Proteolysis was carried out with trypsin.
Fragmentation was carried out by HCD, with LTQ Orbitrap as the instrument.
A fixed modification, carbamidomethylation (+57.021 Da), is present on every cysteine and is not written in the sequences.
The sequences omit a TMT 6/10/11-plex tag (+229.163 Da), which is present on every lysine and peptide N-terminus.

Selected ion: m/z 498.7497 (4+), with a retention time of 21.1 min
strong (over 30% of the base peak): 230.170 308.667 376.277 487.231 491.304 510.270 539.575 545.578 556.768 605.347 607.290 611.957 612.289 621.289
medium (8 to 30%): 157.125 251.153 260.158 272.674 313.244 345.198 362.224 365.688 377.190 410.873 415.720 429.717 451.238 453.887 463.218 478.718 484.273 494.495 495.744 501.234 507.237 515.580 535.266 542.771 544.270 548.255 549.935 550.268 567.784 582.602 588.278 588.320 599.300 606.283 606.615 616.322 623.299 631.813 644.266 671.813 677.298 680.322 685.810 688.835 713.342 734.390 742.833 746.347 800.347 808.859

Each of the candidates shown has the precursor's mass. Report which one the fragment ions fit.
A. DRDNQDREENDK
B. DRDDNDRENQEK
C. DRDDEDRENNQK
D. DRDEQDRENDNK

Chosen: A (DRDNQDREENDK). The matched b and y ions number 22 for A, 11 for B, 10 for C and 12 for D.

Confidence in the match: 0.99
Peak annotations: 487.231 (b6^2+), 376.277 (y1), 230.170 (cleaved tag), 539.575 (b11^3+), 491.304 (y2), 556.768 (b7-NH3^2+), 308.667 (b3^2+), 621.289 (b8-NH3^2+), 605.347 (y3), 510.270 (y6^2+), 685.810 (b9-NH3^2+), 599.300 (b3-NH3), 345.198 (b1), 688.835 (y9^2+), 800.347 (b11-NH3^2+), 567.784 (y7^2+), 365.688 (b4^2+), 429.717 (b5^2+), 808.859 (b11^2+), 616.322 (b3), 484.273 (b2-NH3), 734.390 (y4), 550.268 (y11^3+ M+1), 463.218 (b9^3+), 623.299 (y8-NH3^2+), 251.153 (b2^2+), 713.342 (b4-NH3), 494.495 (precursor-NH3^4+), 631.813 (y8^2+), 501.234 (b10^3+), 377.190 (b7^3+), 549.935 (y11^3+), 742.833 (b10-NH3^2+), 746.347 (y10^2+), 478.718 (b6-NH3^2+), 680.322 (y9-NH3^2+)